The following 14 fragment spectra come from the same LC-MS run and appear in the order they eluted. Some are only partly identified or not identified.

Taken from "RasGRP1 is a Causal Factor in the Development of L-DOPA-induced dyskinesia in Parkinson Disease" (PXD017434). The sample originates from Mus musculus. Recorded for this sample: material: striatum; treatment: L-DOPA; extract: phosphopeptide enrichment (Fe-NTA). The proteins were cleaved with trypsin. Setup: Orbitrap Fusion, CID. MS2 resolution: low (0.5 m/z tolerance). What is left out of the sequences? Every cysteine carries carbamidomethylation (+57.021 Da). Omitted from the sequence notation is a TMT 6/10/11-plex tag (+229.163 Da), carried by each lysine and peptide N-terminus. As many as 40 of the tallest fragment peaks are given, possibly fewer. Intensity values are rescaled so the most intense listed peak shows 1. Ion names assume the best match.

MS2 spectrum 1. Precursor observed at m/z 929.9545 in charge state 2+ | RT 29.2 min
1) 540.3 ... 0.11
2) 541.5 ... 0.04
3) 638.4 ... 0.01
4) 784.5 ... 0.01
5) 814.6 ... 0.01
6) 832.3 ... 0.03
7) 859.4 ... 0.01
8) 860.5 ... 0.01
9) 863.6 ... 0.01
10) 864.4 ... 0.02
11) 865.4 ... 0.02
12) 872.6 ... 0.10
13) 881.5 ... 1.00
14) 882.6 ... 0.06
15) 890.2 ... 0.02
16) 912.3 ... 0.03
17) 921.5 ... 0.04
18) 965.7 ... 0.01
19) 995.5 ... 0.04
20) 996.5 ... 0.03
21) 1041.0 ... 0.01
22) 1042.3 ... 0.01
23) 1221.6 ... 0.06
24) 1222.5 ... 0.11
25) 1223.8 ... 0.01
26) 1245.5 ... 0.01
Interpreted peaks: 995.5 = y10; 1221.6 = y12; 540.3 = b3-H3PO4; 863.6 = b6-H3PO4; 881.5 = parent-H3PO4++; 541.5 = b3-H3PO4 13C; 996.5 = y10 13C
Best hit: RAT[+79.9663]PEPGPESGQAPR, low

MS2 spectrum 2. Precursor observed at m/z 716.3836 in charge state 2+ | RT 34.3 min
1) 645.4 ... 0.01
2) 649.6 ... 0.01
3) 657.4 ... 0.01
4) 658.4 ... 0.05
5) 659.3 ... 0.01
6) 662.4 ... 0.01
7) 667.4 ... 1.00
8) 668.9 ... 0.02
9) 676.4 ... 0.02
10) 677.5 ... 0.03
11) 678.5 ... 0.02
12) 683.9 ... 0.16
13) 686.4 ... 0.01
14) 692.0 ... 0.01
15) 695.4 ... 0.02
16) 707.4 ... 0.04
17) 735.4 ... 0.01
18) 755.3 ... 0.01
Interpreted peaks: 677.5 = y4; 667.4 = parent-H3PO4++; 707.4 = parent-H2O++; 678.5 = y4 13C
Best hit: SRS[+79.9663]DTSLK, very low; alternatively S[+79.9663]RSDTSLK, very low
Same sequence; the site is what is uncertain.

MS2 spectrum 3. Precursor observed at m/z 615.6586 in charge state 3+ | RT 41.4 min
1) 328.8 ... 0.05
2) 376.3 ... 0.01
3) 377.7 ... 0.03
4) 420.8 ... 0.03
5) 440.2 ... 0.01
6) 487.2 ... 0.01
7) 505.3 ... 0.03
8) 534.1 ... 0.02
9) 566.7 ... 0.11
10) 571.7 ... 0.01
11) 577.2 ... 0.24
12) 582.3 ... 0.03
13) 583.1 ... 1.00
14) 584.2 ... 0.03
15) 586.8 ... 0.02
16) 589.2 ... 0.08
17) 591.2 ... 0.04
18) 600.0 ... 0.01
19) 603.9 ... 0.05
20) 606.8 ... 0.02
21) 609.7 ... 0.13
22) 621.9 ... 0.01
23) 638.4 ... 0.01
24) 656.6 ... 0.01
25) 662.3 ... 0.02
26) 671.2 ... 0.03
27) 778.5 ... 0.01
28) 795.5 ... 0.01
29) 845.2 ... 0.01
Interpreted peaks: 505.3 = y2; 534.1 = b5++; 671.2 = b8++; 328.8 = b2-H3PO4++; 420.8 = b4-H3PO4++; 583.1 = parent-H3PO4+++; 609.7 = parent-H2O+++
Best hit: KS[+79.9663]PSEGTDEK, very high

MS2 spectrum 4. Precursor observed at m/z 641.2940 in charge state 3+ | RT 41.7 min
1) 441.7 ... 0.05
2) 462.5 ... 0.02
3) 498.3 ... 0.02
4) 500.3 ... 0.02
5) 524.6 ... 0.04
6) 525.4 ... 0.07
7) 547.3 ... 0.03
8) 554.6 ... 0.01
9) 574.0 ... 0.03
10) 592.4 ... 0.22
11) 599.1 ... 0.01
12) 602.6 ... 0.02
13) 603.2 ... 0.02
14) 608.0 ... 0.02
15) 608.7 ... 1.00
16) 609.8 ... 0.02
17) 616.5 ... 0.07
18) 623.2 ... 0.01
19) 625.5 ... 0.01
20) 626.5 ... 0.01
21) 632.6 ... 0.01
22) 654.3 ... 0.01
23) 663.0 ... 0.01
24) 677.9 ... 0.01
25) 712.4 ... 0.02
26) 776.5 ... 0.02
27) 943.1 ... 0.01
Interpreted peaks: 500.3 = y4; 441.7 = y7++; 574.0 = y9++; 547.3 = b3; 776.5 = b5; 608.7 = parent-H3PO4+++
Best hit: SDDTQPS[+79.9663]PERPMPR, high

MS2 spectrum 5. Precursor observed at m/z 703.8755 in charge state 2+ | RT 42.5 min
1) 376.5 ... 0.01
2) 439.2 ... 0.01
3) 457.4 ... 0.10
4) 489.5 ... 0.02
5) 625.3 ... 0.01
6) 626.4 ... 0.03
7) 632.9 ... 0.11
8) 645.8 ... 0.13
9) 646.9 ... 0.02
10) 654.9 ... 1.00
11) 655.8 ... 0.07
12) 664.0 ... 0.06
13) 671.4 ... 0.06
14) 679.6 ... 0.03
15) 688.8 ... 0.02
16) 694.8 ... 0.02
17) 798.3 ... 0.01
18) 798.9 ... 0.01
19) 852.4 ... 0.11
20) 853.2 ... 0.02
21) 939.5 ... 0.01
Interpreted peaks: 626.4 = y3; 852.4 = y5; 457.4 = b3-H3PO4; 654.9 = parent-H3PO4++
Best hit: GTS[+79.9663]PEHLK, moderate; alternatively GT[+79.9663]SPEHLK, very low
Same sequence; the site is what is uncertain.

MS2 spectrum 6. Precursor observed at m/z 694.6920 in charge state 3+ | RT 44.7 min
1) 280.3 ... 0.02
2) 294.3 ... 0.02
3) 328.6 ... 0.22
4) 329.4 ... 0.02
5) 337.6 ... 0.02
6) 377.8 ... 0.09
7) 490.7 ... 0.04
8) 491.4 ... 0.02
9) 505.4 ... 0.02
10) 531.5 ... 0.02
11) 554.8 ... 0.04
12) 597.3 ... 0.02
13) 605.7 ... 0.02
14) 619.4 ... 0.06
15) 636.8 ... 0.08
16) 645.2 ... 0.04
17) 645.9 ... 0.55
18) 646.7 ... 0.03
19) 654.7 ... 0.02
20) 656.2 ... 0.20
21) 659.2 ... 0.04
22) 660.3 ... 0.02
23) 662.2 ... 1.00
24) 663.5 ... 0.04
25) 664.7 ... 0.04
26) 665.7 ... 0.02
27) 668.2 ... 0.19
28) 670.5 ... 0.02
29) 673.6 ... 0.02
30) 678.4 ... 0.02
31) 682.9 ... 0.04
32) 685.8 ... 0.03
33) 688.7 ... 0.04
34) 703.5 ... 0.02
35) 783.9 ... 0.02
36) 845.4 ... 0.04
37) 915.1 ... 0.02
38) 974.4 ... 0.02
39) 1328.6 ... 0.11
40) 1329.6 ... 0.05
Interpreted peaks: 659.2 = y6; 845.4 = y8; 974.4 = y9; 1328.6 = y12; 664.7 = y12++; 377.8 = b2++; 490.7 = b4++; 554.8 = b5++; 619.4 = b6++; 328.6 = b2-H3PO4++; 663.5 = b8-H3PO4++; 662.2 = parent-H3PO4+++; 688.7 = parent-H2O+++; 660.3 = y6 13C; 1329.6 = y12 13C
Best hit: KS[+79.9663]PEQESVSTAPQR, high

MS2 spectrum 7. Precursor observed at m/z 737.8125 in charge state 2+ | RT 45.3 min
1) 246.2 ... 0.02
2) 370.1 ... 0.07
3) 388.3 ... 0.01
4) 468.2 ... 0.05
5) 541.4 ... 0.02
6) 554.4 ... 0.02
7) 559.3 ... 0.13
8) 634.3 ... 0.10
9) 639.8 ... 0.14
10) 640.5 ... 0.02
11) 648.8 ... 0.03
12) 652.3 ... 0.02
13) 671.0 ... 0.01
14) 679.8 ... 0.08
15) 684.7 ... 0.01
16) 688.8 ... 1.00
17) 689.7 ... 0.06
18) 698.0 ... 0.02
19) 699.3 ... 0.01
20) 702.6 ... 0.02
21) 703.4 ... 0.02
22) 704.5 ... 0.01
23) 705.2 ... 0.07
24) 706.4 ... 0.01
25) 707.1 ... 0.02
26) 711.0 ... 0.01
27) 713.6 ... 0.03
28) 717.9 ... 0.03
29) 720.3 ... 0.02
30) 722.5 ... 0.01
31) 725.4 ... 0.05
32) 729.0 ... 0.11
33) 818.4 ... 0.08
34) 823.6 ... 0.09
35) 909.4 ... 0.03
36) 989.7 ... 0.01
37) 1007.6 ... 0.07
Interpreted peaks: 559.3 = y5; 823.6 = y7; 1007.6 = y9; 468.2 = b2; 725.4 = y7-H3PO4; 909.4 = y9-H3PO4; 370.1 = b2-H3PO4; 554.4 = b4-H3PO4; 634.3 = b4-H2O; 818.4 = b6-H3PO4; 688.8 = parent-H3PO4++; 729.0 = parent-H2O++
Best hit: AS[+79.9663]PSPS[+79.9663]PSEAR, high

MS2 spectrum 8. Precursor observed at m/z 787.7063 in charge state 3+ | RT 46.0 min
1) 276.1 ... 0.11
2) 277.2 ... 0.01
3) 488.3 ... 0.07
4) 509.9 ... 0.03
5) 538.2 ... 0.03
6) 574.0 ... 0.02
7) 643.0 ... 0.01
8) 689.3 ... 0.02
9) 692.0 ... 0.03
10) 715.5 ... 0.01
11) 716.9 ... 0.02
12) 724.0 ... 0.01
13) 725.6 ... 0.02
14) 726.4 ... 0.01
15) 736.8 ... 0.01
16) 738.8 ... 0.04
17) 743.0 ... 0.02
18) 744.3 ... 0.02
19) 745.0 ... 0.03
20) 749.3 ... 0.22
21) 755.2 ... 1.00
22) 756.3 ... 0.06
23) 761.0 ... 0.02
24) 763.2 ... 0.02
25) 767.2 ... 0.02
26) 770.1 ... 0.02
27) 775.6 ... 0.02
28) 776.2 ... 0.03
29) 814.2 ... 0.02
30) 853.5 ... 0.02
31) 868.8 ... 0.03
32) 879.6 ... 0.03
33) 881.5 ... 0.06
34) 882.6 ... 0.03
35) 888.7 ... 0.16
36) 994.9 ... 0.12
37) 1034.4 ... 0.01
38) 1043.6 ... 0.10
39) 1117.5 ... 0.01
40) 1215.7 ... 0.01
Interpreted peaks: 276.1 = y2; 488.3 = y4; 744.3 = b5; 881.5 = b6; 509.9 = b7++; 538.2 = b8++; 574.0 = b9++; 725.6 = b12++; 1043.6 = b18++; 1117.5 = y11-H3PO4; 692.0 = y14-H3PO4++; 745.0 = b13-H2O++; 888.7 = b16-H3PO4++; 994.9 = b18-H3PO4++; 755.2 = parent-H3PO4+++; 882.6 = b6 13C
Best hit: LSQSVHHGASSEGSLS[+79.9663]PDTR, low; alternatively LSQSVHHGASSEGS[+79.9663]LSPDTR, very low; alternatively LSQSVHHGASS[+79.9663]EGSLSPDTR, very low; alternatively LSQSVHHGAS[+79.9663]SEGSLSPDTR, very low
Same sequence; the site is what is uncertain.

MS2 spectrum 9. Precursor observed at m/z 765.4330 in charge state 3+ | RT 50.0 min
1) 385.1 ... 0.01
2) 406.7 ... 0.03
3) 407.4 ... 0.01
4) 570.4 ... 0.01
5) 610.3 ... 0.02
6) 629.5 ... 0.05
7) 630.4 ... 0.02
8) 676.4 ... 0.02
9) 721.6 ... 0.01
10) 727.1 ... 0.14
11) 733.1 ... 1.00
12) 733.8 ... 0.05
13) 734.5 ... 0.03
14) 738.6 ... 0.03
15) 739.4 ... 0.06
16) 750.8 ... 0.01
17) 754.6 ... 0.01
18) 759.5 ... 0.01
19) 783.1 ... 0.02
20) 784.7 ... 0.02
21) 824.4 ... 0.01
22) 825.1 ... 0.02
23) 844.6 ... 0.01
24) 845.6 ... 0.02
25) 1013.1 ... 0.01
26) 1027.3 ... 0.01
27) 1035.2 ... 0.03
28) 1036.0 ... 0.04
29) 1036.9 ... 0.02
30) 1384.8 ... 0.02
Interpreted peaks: 629.5 = y4; 1384.8 = y11; 676.4 = b7++; 727.1 = y12-H3PO4++; 406.7 = b3-H3PO4++; 733.1 = parent-H3PO4+++; 630.4 = y4 13C
Best hit: KRS[+79.9663]PTENVNTPVGK, high

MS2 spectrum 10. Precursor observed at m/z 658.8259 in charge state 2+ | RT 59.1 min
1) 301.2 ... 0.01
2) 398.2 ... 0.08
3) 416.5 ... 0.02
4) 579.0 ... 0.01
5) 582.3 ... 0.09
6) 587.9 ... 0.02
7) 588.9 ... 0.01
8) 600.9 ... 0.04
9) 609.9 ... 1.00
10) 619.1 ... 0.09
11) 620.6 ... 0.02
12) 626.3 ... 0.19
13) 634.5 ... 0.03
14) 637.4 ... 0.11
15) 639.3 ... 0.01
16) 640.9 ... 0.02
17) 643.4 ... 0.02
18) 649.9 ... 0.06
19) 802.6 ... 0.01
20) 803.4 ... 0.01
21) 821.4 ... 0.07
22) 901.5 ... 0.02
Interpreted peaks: 637.4 = y5; 398.2 = b2-H2O; 582.3 = b4-H3PO4; 609.9 = parent-H3PO4++; 649.9 = parent-H2O++
Best hit: VSPS[+79.9663]PTTYR, low; alternatively VS[+79.9663]PSPTTYR, low
Same sequence; the site is what is uncertain.

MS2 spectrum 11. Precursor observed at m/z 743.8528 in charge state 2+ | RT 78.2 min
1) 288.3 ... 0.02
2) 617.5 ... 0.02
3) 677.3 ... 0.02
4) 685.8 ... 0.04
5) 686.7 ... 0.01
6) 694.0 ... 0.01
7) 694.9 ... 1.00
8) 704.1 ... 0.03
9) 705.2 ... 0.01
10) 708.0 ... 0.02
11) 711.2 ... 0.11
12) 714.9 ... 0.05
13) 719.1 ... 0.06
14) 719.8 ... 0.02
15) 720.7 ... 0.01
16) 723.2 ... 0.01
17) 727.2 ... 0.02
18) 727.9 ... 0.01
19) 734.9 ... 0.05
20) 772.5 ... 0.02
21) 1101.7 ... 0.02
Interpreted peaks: 288.3 = y2; 617.5 = y5; 772.5 = b5-H3PO4; 1101.7 = b8-H3PO4; 694.9 = parent-H3PO4++; 734.9 = parent-H2O++
Best hit: EQS[+79.9663]ESLSELR, moderate; alternatively EQSES[+79.9663]LSELR, very low
Same sequence; the site is what is uncertain.

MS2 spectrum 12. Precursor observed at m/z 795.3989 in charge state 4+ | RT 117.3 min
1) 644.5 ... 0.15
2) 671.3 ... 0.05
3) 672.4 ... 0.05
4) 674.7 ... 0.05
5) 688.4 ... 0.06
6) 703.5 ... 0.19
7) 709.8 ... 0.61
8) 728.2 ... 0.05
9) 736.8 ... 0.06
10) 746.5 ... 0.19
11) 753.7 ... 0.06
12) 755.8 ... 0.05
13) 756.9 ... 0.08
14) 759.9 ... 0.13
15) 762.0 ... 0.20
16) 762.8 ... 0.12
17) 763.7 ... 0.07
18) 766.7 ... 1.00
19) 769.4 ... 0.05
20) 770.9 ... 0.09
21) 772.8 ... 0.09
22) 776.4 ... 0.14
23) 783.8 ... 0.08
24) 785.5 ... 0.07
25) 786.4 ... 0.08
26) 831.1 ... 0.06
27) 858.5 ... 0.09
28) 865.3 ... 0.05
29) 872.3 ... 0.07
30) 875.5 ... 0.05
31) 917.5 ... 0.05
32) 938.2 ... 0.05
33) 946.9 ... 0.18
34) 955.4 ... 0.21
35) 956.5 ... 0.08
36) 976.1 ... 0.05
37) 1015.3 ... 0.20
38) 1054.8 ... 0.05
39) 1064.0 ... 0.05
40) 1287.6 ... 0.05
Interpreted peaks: 688.4 = y6; 917.5 = y8; 1287.6 = y11; 1015.3 = y16++; 709.8 = y17+++; 785.5 = b5; 872.3 = b6; 946.9 = b13++; 955.4 = b7-H3PO4; 644.5 = y11++ or a4; 770.9 = parent-H3PO4++++; 956.5 = b7-H3PO4 13C
Best hit: TPEDIST[+79.9663]PPEGTKPCLQTPVTSER, moderate; alternatively TPEDIS[+79.9663]TPPEGTKPCLQTPVTSER, very low; alternatively TPEDISTPPEGT[+79.9663]KPCLQTPVTSER, very low
Same sequence; the site is what is uncertain.

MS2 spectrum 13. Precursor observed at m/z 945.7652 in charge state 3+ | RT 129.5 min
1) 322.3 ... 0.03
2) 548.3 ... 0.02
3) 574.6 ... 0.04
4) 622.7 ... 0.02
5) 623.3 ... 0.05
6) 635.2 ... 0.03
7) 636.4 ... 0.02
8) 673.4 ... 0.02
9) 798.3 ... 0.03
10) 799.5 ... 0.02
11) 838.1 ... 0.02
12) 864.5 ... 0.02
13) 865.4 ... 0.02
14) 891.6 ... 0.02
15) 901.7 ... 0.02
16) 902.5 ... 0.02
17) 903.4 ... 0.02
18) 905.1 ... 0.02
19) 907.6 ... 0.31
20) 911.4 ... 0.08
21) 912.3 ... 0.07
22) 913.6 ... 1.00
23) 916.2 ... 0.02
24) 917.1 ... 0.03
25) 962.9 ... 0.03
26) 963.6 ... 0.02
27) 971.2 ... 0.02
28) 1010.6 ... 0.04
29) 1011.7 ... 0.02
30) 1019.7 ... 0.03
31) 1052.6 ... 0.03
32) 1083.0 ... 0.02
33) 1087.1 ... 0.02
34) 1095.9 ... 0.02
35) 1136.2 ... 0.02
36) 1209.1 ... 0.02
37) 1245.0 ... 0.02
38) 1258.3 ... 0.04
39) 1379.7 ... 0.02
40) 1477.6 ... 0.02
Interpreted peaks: 322.3 = y2; 548.3 = y4; 635.2 = y5; 798.3 = y6; 1010.6 = y8; 574.6 = y9++; 622.7 = y10++; 673.4 = b4; 1477.6 = b12; 962.9 = b16++; 1019.7 = b17++; 916.2 = b7-H3PO4; 1379.7 = b12-H3PO4; 1095.9 = b19-H3PO4++; 911.4 = y7 or y16++; 1011.7 = y8 13C
Best hit: NVTES[+79.9663]SSFSGGDNPHVLYSPEFR, very low; alternatively NVTESS[+79.9663]SFSGGDNPHVLYSPEFR, very low; alternatively NVTESSSFS[+79.9663]GGDNPHVLYSPEFR, very low; alternatively NVTESSS[+79.9663]FSGGDNPHVLYSPEFR, very low
Same sequence; the site is what is uncertain.

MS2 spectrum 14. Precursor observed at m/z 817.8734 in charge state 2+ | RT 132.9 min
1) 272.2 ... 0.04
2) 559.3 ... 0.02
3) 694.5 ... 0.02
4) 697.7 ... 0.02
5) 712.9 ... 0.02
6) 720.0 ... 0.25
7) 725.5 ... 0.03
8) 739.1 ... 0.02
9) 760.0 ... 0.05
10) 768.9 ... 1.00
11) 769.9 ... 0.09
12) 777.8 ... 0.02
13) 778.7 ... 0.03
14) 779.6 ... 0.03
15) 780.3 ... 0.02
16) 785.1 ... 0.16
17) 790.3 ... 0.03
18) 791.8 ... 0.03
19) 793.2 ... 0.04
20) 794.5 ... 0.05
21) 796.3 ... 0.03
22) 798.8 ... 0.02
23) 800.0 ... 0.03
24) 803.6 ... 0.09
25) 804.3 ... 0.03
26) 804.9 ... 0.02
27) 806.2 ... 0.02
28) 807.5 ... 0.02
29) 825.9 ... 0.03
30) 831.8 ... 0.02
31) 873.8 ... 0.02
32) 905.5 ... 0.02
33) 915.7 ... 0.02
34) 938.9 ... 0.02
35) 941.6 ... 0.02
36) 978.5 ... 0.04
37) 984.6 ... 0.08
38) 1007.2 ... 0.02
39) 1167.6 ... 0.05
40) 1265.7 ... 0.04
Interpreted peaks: 272.2 = y2; 1167.6 = y11; 694.5 = b4; 794.5 = y8-H2O; 1265.7 = b11-H3PO4; 768.9 = parent-H3PO4++
Best hit: AS[+79.9663]LLESSAAGS[+79.9663]PR, low; alternatively AS[+79.9663]LLES[+79.9663]SAAGSPR, very low; alternatively ASLLESS[+79.9663]AAGS[+79.9663]PR, very low; alternatively ASLLES[+79.9663]SAAGS[+79.9663]PR, very low
Same sequence; the site is what is uncertain.